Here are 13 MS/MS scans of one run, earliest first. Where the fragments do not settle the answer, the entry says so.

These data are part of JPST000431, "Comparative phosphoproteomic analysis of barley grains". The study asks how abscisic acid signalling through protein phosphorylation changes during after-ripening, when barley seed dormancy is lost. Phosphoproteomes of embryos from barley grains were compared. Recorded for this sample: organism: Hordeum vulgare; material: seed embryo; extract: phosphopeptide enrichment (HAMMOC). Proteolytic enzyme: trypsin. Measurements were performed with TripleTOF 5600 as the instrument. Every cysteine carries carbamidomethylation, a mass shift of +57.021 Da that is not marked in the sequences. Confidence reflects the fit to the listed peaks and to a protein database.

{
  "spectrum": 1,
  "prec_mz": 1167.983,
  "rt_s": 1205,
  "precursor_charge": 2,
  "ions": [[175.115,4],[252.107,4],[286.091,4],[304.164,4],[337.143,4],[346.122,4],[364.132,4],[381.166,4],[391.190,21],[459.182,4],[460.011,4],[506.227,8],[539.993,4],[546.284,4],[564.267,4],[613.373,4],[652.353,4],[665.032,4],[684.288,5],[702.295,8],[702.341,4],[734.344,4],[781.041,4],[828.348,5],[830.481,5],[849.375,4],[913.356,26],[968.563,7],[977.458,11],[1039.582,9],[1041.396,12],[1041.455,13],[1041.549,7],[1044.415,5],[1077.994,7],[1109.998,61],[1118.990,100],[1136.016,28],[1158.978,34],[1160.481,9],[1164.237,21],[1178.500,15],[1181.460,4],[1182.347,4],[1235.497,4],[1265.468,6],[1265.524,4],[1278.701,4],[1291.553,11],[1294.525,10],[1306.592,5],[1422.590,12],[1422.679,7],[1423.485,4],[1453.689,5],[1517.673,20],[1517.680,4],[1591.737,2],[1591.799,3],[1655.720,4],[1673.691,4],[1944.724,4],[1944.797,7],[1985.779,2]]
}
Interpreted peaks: 304.164 (y2 +ER) | 391.190 (y3 +S) | 506.227 (y4 +D) | 913.356 (y7 +PM(ox)Y) | 1178.500 (y10 +HGA) | 1291.553 (y11 +L) | 1517.673 (y13 +PE) | 564.267 (b5) | 1294.525 (b11) | 1422.590 (b13 +GA) | 1944.797 (b17) | 849.375 (y7-CH4SO) | 1160.481 (y10-H2O) | 702.295 (y12-NH3 2+) | 1673.691 (y15-H3PO4) | 1118.990 (precursor-H3PO4 2+) | 1158.978 (precursor-H2O 2+)
Assignment: TVFSESS(ph)PELHGAPM(ox)YDSER 65%; else TVFSES(ph)SPELHGAPM(ox)YDSER 20%; else another sequence or form 15%

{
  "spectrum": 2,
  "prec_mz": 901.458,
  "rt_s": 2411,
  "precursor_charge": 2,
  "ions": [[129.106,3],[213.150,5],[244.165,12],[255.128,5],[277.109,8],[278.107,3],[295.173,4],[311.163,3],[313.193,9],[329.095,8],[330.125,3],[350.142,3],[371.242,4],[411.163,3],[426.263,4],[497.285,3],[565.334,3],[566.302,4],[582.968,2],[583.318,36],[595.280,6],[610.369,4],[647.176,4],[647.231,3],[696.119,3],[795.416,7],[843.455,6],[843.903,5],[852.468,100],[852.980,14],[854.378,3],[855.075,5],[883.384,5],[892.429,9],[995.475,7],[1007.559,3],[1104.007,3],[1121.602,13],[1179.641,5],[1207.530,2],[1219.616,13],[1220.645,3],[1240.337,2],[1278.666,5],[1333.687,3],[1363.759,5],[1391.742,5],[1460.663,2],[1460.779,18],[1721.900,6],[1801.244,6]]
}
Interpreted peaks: 244.165 (y2 +PK) | 411.163 (y3 +S(ph)) | 595.280 (y5 +AL) | 371.242 (b3 +RTL) | 583.318 (b5 +PD) | 995.475 (b9) | 1278.666 (b12 +VIA) | 1391.742 (b13 +L) | 1333.687 (y13-H3PO4) | 1460.779 (b14-H3PO4) | 1363.759 (a13) | 852.468 (precursor-H3PO4 2+)
Assignment: RTLPDPDAEVIALS(ph)PK 90%
Bond coverage: 7 of 15

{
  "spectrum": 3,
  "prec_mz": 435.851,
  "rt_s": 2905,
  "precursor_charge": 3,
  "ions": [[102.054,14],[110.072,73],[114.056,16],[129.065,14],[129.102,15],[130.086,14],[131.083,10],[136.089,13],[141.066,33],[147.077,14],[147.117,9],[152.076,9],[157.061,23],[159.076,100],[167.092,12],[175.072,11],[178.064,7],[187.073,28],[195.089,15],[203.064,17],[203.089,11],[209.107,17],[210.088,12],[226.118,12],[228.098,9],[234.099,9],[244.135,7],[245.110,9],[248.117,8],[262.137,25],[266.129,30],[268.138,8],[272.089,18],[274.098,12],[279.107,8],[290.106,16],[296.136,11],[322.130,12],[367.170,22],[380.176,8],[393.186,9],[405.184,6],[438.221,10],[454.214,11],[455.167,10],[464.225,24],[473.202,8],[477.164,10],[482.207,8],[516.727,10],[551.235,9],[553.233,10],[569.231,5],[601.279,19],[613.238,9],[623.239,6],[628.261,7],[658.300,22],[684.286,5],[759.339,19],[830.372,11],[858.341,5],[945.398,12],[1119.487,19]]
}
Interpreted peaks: 262.137 (y2 +DK) | 393.186 (y3 +M) | 464.225 (y4 +A) | 601.279 (y5 +H) | 658.300 (y6 +G) | 759.339 (y7 +T) | 380.176 (y7 2+) | 830.372 (y8 +A) | 945.398 (y9 +D) | 473.202 (y9 2+) | 516.727 (y10 2+ +S) | 1119.487 (y11 +S) | 187.073 (b2 +DA) | 274.098 (b3 +S) | 129.102 (y1-H2O) | 130.086 (y1-NH3) | 245.110 (y2-NH3) | 551.235 (y11-H2O 2+) | 159.076 (a2) | 147.077 (int. SS-CO) | 157.061 (int. SS-H2O) | 167.092 (int. GH-CO) | 175.072 (int. SS) | 195.089 (int. GH) | 296.136 (int. TGH) | 367.170 (int. ATGH) | 110.072 (immonium H)
Assignment: DASSDATGHAMDK 99%
Bond coverage: 10 of 12

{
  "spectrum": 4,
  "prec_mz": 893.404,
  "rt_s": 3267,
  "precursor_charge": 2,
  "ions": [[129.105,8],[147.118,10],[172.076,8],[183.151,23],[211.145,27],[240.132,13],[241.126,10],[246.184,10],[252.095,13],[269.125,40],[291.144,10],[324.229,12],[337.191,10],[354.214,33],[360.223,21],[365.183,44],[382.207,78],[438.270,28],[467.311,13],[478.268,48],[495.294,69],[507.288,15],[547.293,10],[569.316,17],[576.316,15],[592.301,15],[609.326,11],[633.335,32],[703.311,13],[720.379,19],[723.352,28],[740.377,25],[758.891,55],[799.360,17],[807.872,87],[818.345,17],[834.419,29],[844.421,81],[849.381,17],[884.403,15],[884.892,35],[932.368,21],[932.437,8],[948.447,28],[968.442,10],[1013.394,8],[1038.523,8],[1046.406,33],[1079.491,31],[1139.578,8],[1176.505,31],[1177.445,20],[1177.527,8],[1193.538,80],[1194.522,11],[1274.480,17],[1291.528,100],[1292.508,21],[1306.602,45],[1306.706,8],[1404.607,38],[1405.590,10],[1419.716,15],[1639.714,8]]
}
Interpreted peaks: 246.184 (y2 +VK) | 360.223 (y3 +N) | 507.288 (y4 +F) | 818.345 (y7 +SGS(ph)) | 1291.528 (y11) | 1404.607 (y12 +I) | 807.872 (y14 2+ +PL) | 269.125 (b3 +GNP) | 382.207 (b4 +L) | 495.294 (b5 +I) | 609.326 (b6 +N) | 740.377 (b7 +M) | 1639.714 (b15) | 576.316 (y5-H3PO4) | 633.335 (y6-H3PO4) | 720.379 (y7-H3PO4) | 834.419 (y8-H3PO4) | 948.447 (y9-H3PO4) | 1079.491 (y10-H3PO4) | 1193.538 (y11-H3PO4) | 1274.480 (y11-NH3) | 1306.602 (y12-H3PO4) | 1419.716 (y13-H3PO4) | 758.891 (y14-H3PO4 2+) | 799.360 (y14-NH3 2+) | 252.095 (b3-NH3) | 365.183 (b4-NH3) | 478.268 (b5-NH3) | 592.301 (b6-NH3) | 723.352 (b7-NH3) | 241.126 (a3) | 354.214 (a4) | 844.421 (precursor-H3PO4 2+) | 884.403 (precursor-H2O 2+) | 884.892 (precursor-NH3 2+) | 183.151 (int. PL-CO) | 211.145 (int. PL) | 324.229 (int. PLI) | 438.270 (int. NPLI) | 569.316 (int. PLINM)
Assignment: GNPLINMNNSGS(ph)FNVK 95%
Bond coverage: 11 of 15

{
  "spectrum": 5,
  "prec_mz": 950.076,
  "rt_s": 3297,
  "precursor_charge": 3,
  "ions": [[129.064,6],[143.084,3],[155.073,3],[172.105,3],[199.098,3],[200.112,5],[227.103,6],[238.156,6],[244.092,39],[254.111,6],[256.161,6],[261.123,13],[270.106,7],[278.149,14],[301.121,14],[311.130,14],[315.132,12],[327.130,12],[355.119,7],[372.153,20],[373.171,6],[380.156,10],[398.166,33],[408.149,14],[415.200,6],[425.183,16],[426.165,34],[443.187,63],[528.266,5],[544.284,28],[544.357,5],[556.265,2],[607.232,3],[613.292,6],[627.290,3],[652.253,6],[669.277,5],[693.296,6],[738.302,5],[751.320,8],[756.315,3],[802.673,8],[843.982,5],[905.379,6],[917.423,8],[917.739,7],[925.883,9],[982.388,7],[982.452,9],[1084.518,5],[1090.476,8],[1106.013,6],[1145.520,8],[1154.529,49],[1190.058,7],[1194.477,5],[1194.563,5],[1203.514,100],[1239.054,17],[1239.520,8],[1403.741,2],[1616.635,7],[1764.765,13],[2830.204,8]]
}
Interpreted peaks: 544.284 (y6) | 751.320 (y14 2+) | 925.883 (y17 2+ +AYD) | 1090.476 (y20 2+ +SEL) | 1203.514 (y22 2+ +PE) | 1239.054 (y23 2+ +A) | 129.064 (b2 +AG) | 244.092 (b3 +D) | 372.153 (b4 +Q) | 443.187 (b5 +A) | 669.277 (b7 +PE) | 756.315 (b8 +S) | 1106.013 (y21-H3PO4 2+) | 1154.529 (y22-H3PO4 2+) | 1190.058 (y23-H3PO4 2+) | 355.119 (b4-NH3) | 425.183 (b5-H2O) | 426.165 (b5-NH3) | 652.253 (b7-NH3) | 738.302 (b8-H2O) | 917.423 (precursor-H3PO4 3+) | 227.103 (int. PE) | 315.132 (int. DQA)
Assignment: AGDQAPESELAYDFGDESVRS(ph)PGSAGR 75%; else AGDQAPESELAYDFGDES(ph)VRSPGSAGR 15%

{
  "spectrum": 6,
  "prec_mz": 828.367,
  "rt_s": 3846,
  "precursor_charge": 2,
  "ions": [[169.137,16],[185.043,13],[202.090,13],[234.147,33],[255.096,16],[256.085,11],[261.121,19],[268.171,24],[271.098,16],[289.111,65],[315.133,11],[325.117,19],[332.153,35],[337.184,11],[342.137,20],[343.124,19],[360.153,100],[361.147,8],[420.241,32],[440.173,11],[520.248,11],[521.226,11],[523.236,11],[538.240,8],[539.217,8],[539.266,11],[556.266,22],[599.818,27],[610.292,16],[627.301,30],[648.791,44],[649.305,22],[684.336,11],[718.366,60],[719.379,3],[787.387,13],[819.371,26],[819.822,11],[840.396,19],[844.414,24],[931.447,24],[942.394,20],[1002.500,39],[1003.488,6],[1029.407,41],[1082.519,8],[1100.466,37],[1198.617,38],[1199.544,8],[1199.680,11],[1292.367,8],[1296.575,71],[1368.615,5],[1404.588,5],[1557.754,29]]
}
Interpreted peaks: 234.147 (y2 +SK) | 420.241 (y4 +SV) | 718.366 (y7 +PSN) | 942.394 (y9 +GS(ph)) | 1029.407 (y10 +S) | 1100.466 (y11 +A) | 1199.544 (y12 +V) | 1296.575 (y13 +P) | 648.791 (y13 2+) | 289.111 (b3 +SSN) | 360.153 (b4 +A) | 556.266 (b6 +PV) | 627.301 (b7 +A) | 787.387 (y8-H3PO4) | 844.414 (y9-H3PO4) | 931.447 (y10-H3PO4) | 1002.500 (y11-H3PO4) | 1198.617 (y13-H3PO4) | 599.818 (y13-H3PO4 2+) | 271.098 (b3-H2O) | 342.137 (b4-H2O) | 343.124 (b4-NH3) | 440.173 (b5-NH3) | 610.292 (b7-NH3) | 840.396 (b10-H3PO4) | 1404.588 (b15-H2O) | 261.121 (a3) | 332.153 (a4) | 819.371 (precursor-H2O 2+)
Assignment: SSNAPVASGS(ph)PSNSVSK 99%
Bond coverage: 9 of 16

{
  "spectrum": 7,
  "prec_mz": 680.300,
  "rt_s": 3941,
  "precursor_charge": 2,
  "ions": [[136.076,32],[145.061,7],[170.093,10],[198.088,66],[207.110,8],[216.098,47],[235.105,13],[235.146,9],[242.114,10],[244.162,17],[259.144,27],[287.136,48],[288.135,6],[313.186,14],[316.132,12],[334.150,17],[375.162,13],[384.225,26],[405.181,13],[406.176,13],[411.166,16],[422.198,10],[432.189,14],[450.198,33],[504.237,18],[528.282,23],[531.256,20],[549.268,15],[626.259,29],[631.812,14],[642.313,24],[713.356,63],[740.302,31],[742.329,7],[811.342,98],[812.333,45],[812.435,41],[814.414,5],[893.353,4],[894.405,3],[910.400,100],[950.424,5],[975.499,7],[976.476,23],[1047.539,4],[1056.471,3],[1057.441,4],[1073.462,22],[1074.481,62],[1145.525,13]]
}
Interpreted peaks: 244.162 (y2 +PK) | 411.166 (y3 +S(ph)) | 626.259 (y6 +GSA) | 740.302 (y7 +N) | 811.342 (y8 +A) | 406.176 (y8 2+) | 910.400 (y9 +V) | 1073.462 (y10 +Y) | 145.061 (b2 +GS) | 216.098 (b3 +A) | 287.136 (b4 +A) | 450.198 (b5 +Y) | 549.268 (b6 +V) | 313.186 (y3-H3PO4) | 384.225 (y4-H3PO4) | 528.282 (y6-H3PO4) | 642.313 (y7-H3PO4) | 713.356 (y8-H3PO4) | 812.435 (y9-H3PO4) | 975.499 (y10-H3PO4) | 198.088 (b3-H2O) | 432.189 (b5-H2O) | 531.256 (b6-H2O) | 136.076 (immonium Y)
Assignment: GSAAYVANGSAS(ph)PK 99%
Bond coverage: 9 of 13

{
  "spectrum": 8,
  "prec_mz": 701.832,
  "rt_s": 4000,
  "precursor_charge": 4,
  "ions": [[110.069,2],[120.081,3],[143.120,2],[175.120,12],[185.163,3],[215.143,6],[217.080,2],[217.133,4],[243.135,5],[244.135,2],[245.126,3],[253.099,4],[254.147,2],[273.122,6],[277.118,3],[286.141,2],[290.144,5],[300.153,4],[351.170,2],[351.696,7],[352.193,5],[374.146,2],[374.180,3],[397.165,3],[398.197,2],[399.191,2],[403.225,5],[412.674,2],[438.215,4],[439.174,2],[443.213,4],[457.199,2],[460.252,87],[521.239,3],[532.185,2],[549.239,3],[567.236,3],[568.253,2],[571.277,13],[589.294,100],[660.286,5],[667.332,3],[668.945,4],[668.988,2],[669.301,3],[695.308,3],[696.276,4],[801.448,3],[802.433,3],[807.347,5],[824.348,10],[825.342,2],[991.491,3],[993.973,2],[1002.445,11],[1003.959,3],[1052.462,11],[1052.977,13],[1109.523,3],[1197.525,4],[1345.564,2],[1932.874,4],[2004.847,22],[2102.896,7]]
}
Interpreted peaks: 175.120 (y1 +R) | 290.144 (y2 +D) | 403.225 (y3 +L) | 460.252 (y4 +G) | 589.294 (y5 +E) | 351.696 (y6 2+ +I) | 801.448 (y7 +V) | 438.215 (b4) | 695.308 (b6 +EQ) | 824.348 (b7 +E) | 412.674 (b7 2+) | 1197.525 (b10 +PFE) | 1002.445 (b17 2+) | 2102.896 (b18 +V) | 273.122 (y2-NH3) | 571.277 (y5-H2O) | 286.141 (y5-H2O 2+) | 549.239 (b5-H2O) | 217.080 (int. TD) | 243.135 (int. IE) | 277.118 (int. FE) | 300.153 (int. IEG) | 521.239 (int. PFEF) | 110.069 (immonium H) | 120.081 (immonium F)
Assignment: KGHDEQEPFEFKTDEDAVIEGLDR 90%
Bond coverage: 11 of 23

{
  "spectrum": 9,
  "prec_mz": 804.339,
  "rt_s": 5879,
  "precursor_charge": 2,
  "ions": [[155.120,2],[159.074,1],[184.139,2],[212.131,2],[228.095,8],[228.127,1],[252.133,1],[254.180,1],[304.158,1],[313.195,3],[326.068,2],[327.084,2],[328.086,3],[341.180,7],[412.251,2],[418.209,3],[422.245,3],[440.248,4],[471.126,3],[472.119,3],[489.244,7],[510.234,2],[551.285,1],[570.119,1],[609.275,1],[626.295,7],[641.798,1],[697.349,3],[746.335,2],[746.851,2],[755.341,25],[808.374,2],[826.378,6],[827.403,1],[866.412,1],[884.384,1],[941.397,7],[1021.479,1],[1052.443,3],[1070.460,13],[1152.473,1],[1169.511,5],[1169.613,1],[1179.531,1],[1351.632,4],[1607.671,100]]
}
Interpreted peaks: 304.158 (y2 +ER) | 418.209 (y3 +N) | 489.244 (y4 +A) | 626.295 (y5 +H) | 697.349 (y6 +A) | 826.378 (y7 +E) | 941.397 (y8 +D) | 1070.460 (y9 +E) | 1169.511 (y10 +V) | 641.798 (y11 2+ +L) | 159.074 (b2 +TG) | 326.068 (b3 +S(ph)) | 609.275 (y5-NH3) | 808.374 (y7-H2O) | 1052.443 (y9-H2O) | 1152.473 (y10-NH3) | 1351.632 (y12-H3PO4) | 228.095 (b3-H3PO4) | 341.180 (b4-H3PO4) | 440.248 (b5-H3PO4) | 884.384 (b9-H3PO4) | 1021.479 (b10-H3PO4) | 755.341 (precursor-H3PO4 2+)
Assignment: TGS(ph)LVEDEAHANER 95%
Bond coverage: 11 of 13

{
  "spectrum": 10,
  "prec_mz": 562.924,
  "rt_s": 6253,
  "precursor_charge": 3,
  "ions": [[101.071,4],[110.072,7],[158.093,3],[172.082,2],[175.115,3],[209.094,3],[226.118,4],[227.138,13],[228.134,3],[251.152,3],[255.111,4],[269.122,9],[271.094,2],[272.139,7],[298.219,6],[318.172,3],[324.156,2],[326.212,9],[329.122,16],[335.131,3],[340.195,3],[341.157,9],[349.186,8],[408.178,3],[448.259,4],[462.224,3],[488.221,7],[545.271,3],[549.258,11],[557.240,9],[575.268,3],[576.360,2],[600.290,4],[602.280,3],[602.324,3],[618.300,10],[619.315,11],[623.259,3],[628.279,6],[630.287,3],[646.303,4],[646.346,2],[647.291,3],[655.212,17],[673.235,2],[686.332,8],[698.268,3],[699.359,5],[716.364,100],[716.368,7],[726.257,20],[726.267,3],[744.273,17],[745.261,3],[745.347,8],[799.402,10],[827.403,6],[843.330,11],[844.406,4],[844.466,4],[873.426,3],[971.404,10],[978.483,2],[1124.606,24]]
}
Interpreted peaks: 175.115 (y1 +R) | 349.186 (y3 +SS) | 448.259 (y4 +V) | 619.315 (y6 +GN) | 716.368 (y7 +P) | 272.139 (b2 +RD) | 673.235 (b5 +S(ph)FS) | 744.273 (b6 +A) | 843.330 (b7 +V) | 971.404 (b8 +Q) | 158.093 (y1-NH3) | 545.271 (y5-NH3) | 602.280 (y6-NH3) | 827.403 (y8-NH3) | 255.111 (b2-NH3) | 341.157 (b3-H3PO4) | 488.221 (b4-H3PO4) | 575.268 (b5-H3PO4) | 655.212 (b5-H2O) | 646.303 (b6-H3PO4) | 726.257 (b6-H2O) | 873.426 (b8-H3PO4) | 557.240 (precursor-NH3 3+) | 269.122 (int. PGN) | 101.071 (immonium Q)
Assignment: RDS(ph)FSAVQPGNVSSR 95%
Bond coverage: 9 of 14

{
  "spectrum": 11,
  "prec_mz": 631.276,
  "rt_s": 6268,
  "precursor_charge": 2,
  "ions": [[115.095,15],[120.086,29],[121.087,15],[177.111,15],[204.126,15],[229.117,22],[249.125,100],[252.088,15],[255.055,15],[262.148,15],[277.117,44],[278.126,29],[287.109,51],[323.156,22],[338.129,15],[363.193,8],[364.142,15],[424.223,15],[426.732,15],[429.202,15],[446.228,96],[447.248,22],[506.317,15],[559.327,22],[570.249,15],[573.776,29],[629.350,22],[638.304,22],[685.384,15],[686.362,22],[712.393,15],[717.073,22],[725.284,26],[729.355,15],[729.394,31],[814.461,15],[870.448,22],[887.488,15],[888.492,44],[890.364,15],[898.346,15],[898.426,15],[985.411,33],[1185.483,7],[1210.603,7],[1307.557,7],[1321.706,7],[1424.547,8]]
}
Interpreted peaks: 262.148 (y2 +SR) | 446.228 (y4 +PS) | 559.327 (y5 +L) | 277.117 (b2 +FE) | 429.202 (y4-NH3) | 729.394 (y7-H3PO4) | 249.125 (a2)
Assignment: FESAT(ph)SLPSSR 60%; else FESATS(ph)LPSSR 30%; else FES(ph)ATSLPSSR 5%

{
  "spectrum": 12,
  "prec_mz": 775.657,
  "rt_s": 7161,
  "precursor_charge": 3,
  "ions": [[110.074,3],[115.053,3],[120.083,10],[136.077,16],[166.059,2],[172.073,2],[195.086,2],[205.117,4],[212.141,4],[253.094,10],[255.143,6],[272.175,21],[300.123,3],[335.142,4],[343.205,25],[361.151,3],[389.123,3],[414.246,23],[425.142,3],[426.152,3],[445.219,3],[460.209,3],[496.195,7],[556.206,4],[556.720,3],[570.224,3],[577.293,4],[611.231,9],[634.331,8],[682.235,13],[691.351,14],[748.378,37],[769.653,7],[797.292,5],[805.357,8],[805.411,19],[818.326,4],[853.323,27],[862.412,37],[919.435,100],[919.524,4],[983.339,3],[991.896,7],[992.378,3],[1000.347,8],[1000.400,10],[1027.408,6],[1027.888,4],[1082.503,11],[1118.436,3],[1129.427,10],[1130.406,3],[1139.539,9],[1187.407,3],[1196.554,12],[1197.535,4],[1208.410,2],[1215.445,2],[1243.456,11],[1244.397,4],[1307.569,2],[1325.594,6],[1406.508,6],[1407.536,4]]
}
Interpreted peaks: 272.175 (y2 +PR) | 343.205 (y3 +A) | 414.246 (y4 +A) | 634.331 (y6 +GY) | 691.351 (y7 +G) | 748.378 (y8 +G) | 805.411 (y9 +G) | 862.412 (y10 +G) | 919.435 (y11 +G) | 1082.503 (y12 +Y) | 1139.539 (y13 +G) | 1196.554 (y14 +G) | 1325.594 (y15 +E) | 253.094 (b2 +DH) | 425.142 (b4 +GD) | 682.235 (b7 +ADA) | 853.323 (b9 +NG) | 1129.427 (b11 +FE) | 1243.456 (b13 +GG) | 1406.508 (b14 +Y) | 991.896 (b22 2+) | 1027.408 (b23 2+ +A) | 255.143 (y2-NH3) | 1307.569 (y15-H2O) | 983.339 (b10-NH3) | 556.206 (b11-H2O 2+) | 769.653 (precursor-H2O 3+) | 172.073 (int. NG) | 110.074 (immonium H) | 120.083 (immonium F) | 136.077 (immonium Y)
Assignment: DHGDADANGFEGGYGGGGGGYAAPR 99%
Bond coverage: 17 of 24

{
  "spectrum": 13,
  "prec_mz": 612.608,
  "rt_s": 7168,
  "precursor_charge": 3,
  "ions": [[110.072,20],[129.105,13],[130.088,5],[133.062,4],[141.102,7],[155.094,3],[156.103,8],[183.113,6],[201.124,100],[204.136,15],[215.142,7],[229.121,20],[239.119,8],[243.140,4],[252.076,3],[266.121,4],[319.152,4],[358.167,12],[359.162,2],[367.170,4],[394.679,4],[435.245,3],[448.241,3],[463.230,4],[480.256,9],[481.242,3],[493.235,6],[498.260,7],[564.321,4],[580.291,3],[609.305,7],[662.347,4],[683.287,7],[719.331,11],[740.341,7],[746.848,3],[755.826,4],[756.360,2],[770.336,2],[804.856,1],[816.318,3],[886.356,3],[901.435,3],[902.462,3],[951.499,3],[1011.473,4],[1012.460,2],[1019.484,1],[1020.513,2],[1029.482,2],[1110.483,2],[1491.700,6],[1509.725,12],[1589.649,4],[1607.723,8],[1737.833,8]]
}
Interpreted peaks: 204.136 (y2 +GK) | 493.235 (y5 +SSD) | 719.331 (y7 +PE) | 683.287 (y12 2+) | 1607.723 (y14 +EI) | 229.121 (b2 +DI) | 358.167 (b3 +E) | 129.105 (y1-H2O) | 130.088 (y1-NH3) | 394.679 (y8-H3PO4 2+) | 901.435 (y9-H3PO4) | 1029.482 (y10-H3PO4) | 1509.725 (y14-H3PO4) | 201.124 (a2) | 215.142 (int. IT) | 239.119 (int. TH) | 243.140 (int. IE) | 110.072 (immonium H)
Assignment: DIEITHQIS(ph)PESSDGK 95%
Bond coverage: 6 of 15